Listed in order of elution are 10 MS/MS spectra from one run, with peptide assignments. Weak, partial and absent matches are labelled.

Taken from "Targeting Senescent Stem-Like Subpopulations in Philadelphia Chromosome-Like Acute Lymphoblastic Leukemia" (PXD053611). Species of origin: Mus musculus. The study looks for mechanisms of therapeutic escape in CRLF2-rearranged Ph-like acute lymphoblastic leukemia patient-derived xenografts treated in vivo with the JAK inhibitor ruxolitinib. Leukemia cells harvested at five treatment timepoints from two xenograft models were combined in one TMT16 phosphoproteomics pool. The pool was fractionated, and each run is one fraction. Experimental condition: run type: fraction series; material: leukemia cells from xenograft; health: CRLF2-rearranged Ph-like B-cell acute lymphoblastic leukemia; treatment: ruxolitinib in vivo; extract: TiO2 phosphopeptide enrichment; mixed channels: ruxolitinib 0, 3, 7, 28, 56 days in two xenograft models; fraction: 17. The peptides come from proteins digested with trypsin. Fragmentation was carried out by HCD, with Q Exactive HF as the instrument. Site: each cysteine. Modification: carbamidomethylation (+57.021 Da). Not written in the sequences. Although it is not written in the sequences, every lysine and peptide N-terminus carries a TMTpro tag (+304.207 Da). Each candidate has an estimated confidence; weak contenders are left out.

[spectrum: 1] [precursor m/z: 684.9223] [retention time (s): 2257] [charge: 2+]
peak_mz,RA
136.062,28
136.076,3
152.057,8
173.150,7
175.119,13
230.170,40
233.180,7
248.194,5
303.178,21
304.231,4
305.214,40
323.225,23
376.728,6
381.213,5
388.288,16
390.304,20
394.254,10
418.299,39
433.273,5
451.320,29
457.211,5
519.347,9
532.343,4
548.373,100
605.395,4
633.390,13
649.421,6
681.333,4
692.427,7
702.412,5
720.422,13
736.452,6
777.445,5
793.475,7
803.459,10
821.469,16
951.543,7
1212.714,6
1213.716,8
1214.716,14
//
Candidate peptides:
  LTNSTPK (confidence 95%)
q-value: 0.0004
Residues the ladder does not order: none
Ions assigned: whole tag (305.214) | a1 (390.304) | b1 (418.299) | y1 (451.320) | b2 (519.347) | y2 (548.373) | a3 (605.395) | b3 (633.390) | y3 (649.421) | a4 (692.427) | b4-H2O (702.412) | b4 (720.422) | y4 (736.452) | a5 (793.475) | b5-H2O (803.459) | b5 (821.469) | y6 (951.543)

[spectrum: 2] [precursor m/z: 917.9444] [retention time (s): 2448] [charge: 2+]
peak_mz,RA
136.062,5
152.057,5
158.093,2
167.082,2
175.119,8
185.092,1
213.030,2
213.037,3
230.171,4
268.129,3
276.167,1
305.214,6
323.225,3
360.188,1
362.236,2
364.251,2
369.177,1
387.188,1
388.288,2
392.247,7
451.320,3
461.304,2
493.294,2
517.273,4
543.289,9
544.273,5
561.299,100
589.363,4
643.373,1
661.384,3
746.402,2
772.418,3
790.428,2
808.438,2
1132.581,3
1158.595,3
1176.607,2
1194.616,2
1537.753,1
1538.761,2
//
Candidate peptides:
  STSVELT(ph)GDPSTTR (confidence 65%)
  STS(ph)VELTGDPSTTR (confidence 20%)
From protein: Hydroxycarboxylic acid receptor 2 (Hcar2, Q9EP66)
Ions assigned, taking the likeliest candidate: y1-NH3 (158.093) | internal PS-H2O (167.082) | y1 (175.119) | internal PS (185.092) | y2 (276.167) | whole tag (305.214) | y3-NH3 (360.188) | a1 (364.251) | internal PSTT (387.188) | b1 (392.247) | b2 (493.294) | y5-H2O (543.289) | y5-NH3 (544.273) | y5 (561.299) | b4-H2O (661.384) | b5-H2O (790.428) | b5 (808.438) | b9-H3PO4 (1176.607)

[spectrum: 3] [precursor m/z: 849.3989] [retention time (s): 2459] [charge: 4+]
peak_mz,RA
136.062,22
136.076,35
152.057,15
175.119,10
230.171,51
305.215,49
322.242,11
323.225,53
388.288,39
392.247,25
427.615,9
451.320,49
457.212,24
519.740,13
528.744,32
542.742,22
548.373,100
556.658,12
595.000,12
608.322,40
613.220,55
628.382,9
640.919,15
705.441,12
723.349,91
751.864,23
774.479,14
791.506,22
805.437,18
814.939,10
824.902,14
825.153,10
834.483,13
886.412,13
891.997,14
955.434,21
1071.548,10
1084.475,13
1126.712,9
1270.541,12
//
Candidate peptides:
  STDDYS(ph)EADEDDEEEGKPSRK (confidence 99%)
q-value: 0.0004
From protein: Remodeling and spacing factor 1 (Rsf1, E9PWW9)
Residues the ladder does not order: T2-D3, S6-A8, D9-D11, G16-K17, P18-R20
Ions assigned: imm. Y (136.076) | whole tag (305.215) | b1 (392.247) | y6³⁺ (427.615) | y1 (451.320) | y9³⁺ (556.658) | y10³⁺ (595.000) | b3 (608.322) | y6²⁺ (640.919) | y7²⁺ (705.441) | b4 (723.349) | y4-NH3 (774.479) | y4 (791.506) | prec-H3PO4⁴⁺ (824.902) | prec-H3PO4⁴⁺ 13C (825.153) | y9²⁺ (834.483) | b5 (886.412) | y10²⁺ (891.997) | b6-H3PO4 (955.434) | y13²⁺ (1071.548) | b7-H3PO4 (1084.475) | b9-H3PO4 (1270.541)

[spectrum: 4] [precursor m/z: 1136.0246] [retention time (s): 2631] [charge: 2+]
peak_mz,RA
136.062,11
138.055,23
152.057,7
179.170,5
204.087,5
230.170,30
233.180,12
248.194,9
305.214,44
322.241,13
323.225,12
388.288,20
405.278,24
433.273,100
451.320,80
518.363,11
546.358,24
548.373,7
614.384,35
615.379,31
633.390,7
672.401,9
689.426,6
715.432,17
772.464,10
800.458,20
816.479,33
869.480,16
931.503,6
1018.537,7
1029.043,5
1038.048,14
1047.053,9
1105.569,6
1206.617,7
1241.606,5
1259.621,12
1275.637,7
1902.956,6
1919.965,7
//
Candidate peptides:
  QLS(ph)GQS(ph)TSSDTTYK (confidence 95%)
From protein: Transcription factor 20 (Tcf20, Q9EPQ8)
Residues the ladder does not order: S3-S6
Ions assigned: whole tag (305.214) | a1 (405.278) | b1 (433.273) | y1 (451.320) | a2 (518.363) | b2 (546.358) | y2 (614.384) | b3-H3PO4 (615.379) | b4-H3PO4 (672.401) | y3 (715.432) | b5-H3PO4 (800.458) | y4 (816.479) | y5 (931.503) | y6 (1018.537) | y7 (1105.569) | y8 (1206.617) | y9-H3PO4 (1275.637)

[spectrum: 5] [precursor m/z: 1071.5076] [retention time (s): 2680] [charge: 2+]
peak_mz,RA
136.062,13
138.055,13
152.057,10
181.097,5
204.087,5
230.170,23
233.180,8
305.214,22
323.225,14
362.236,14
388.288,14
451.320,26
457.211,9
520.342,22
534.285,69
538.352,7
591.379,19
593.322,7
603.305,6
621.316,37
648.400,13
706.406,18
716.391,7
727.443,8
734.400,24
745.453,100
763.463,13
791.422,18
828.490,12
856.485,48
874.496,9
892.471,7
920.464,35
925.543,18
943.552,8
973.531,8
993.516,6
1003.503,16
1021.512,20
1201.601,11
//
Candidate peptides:
  GGDSIGET(ph)PTPGAS(ph)K (confidence 60%)
  GGDSIGETPT(ph)PGAS(ph)K (confidence 35%)
From protein: Splicing factor 3B subunit 1 (Sf3b1, Q99NB9)
Ions assigned, taking the likeliest candidate: whole tag (305.214) | b1 (362.236) | y1 (451.320) | y2-H3PO4 (520.342) | b3 (534.285) | y3-H3PO4 (591.379) | a4 (593.322) | b4-H2O (603.305) | b4 (621.316) | y4-H3PO4 (648.400) | a5 (706.406) | b5-H2O (716.391) | b5 (734.400) | y5-H3PO4 (745.453) | b6 (791.422) | a7 (892.471) | b7 (920.464) | y7-H3PO4 (943.552) | b8-H3PO4 (1003.503) | b10-H3PO4 (1201.601)

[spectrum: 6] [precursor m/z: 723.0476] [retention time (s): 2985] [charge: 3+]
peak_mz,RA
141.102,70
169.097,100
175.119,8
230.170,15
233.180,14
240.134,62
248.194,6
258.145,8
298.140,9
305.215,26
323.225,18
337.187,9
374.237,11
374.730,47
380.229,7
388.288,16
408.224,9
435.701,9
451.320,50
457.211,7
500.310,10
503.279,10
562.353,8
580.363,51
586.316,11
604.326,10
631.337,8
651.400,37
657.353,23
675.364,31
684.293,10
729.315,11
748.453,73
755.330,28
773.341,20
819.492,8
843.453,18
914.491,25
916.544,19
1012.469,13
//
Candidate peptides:
  S(ph)ETAPAAPAAPAPAEK (confidence 98%)
From protein: Histone H1.4 (H1-4, P43274)
Residues the ladder does not order: S1-A4, P5-A7, P8-A10
Ions assigned: internal AP-CO (141.102) | internal AP (169.097) | internal APA (240.134) | internal PAE (298.140) | whole tag (305.215) | internal PAAP (337.187) | y4²⁺ (374.730) | internal PAAPA (408.224) | y1 (451.320) | b2-H3PO4 (503.279) | y2-H2O (562.353) | y2 (580.363) | b3-H3PO4 (604.326) | y3 (651.400) | b4-H3PO4 (675.364) | b3-H2O (684.293) | y4 (748.453) | b4-H2O (755.330) | b4 (773.341) | y5 (819.492) | b6-H3PO4 (843.453) | b7-H3PO4 (914.491) | y6 (916.544) | b7 (1012.469)

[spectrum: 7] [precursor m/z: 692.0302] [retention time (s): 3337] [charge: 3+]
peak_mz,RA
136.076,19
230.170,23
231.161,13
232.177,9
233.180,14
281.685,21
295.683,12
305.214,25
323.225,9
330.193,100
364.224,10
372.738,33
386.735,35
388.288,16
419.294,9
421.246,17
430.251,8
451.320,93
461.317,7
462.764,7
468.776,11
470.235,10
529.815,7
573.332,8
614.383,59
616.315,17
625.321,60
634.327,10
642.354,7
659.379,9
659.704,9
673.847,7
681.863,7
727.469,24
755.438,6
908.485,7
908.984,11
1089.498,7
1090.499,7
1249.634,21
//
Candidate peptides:
  RES(ph)LSTSSDLYK (confidence 99%)
From protein: Pumilio homolog 2 (Pum2, Q80U58)
Residues the ladder does not order: S3-D9
Ions assigned: imm. Y (136.076) | b1²⁺ (231.161) | b2²⁺ (295.683) | whole tag (305.214) | b3-H3PO4²⁺ (330.193) | b4-H3PO4²⁺ (386.735) | b5-H3PO4²⁺ (430.251) | y1 (451.320) | b1 (461.317) | b5-H2O²⁺ (470.235) | b2-NH3 (573.332) | y2 (614.383) | b9-H3PO4²⁺ (625.321) | b10-H3PO4²⁺ (681.863) | y3 (727.469) | b9-H3PO4 (1249.634)

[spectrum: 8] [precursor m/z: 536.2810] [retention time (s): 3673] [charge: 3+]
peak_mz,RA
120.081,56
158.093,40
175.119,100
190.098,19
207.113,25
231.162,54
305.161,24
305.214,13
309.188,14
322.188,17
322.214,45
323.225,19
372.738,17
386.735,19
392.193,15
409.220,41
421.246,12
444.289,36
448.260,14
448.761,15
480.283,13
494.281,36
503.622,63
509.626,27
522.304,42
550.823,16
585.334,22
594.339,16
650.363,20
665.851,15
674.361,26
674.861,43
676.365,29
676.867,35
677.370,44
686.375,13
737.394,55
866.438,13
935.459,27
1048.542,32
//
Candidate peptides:
  RLS(ph)ESQLSFR (confidence 99%)
From protein: RNA-binding protein 14 (Rbm14, Q8C2Q3)
Residues the ladder does not order: L2-S3
Ions assigned: imm. F (120.081) | y1-NH3 (158.093) | y1 (175.119) | b1²⁺ (231.162) | y2-NH3 (305.161) | whole tag (305.214) | y2 (322.188) | b3-H3PO4²⁺ (322.214) | b4-H3PO4²⁺ (386.735) | y3-NH3 (392.193) | y3 (409.220) | b6-H3PO4²⁺ (494.281) | prec-H3PO4³⁺ (503.622) | y4 (522.304) | b7-H3PO4²⁺ (550.823) | b8-H3PO4²⁺ (594.339) | y5 (650.363) | y6 (737.394) | y7 (866.438) | y8-H3PO4 (935.459) | y9-H3PO4 (1048.542)

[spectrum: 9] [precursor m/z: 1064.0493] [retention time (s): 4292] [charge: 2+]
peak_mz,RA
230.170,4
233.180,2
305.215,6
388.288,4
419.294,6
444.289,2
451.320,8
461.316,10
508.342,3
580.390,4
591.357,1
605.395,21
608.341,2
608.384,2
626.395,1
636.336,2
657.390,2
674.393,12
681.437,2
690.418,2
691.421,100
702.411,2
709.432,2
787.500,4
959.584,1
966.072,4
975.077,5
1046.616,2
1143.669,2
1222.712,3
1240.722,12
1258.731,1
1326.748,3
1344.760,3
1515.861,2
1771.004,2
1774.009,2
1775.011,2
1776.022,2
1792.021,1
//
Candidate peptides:
  RFT(ph)PPSTALS(ph)PGK (confidence 95%)
From protein: Runt-related transcription factor 1 (Runx1, Q03347)
Residues the ladder does not order: T3-S10
Ions assigned: whole tag (305.215) | y1 (451.320) | b1 (461.316) | y2 (508.342) | a2 (580.390) | b2-NH3 (591.357) | y3 (605.395) | b2 (608.384) | b3-H3PO4 (691.421) | y5-H3PO4 (787.500) | y7-H3PO4 (959.584) | y8-H3PO4 (1046.616) | y9-H3PO4 (1143.669) | y10-H3PO4 (1240.722)

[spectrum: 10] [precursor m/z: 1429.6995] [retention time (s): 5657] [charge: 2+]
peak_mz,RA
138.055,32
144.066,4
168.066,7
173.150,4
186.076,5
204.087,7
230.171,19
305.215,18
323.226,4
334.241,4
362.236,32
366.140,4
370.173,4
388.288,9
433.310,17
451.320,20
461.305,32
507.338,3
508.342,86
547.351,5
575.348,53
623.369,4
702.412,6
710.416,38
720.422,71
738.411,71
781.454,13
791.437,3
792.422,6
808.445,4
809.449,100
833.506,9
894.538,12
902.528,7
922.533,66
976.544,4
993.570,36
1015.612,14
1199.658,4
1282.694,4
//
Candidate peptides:
  GVNYALAPGS(ph)QTSDLS(ph)LPDGK (confidence 50%)
  GVNYALAPGSQTS(ph)DLS(ph)LPDGK (confidence 25%)
  GVNYALAPGSQT(ph)SDLS(ph)LPDGK (confidence 20%)
Ions assigned, taking the likeliest candidate: whole tag (305.215) | a1 (334.241) | b1 (362.236) | a2 (433.310) | y1 (451.320) | b2 (461.305) | y2 (508.342) | a3 (547.351) | b3 (575.348) | y3 (623.369) | y4-H2O (702.412) | a4 (710.416) | y4 (720.422) | b4 (738.411) | a5 (781.454) | b5-H2O (791.437) | b5-NH3 (792.422) | b5 (809.449) | y5 (833.506) | a6 (894.538) | y6-H3PO4 (902.528) | b6 (922.533) | b7-NH3 (976.544) | b7 (993.570) | y7-H3PO4 (1015.612)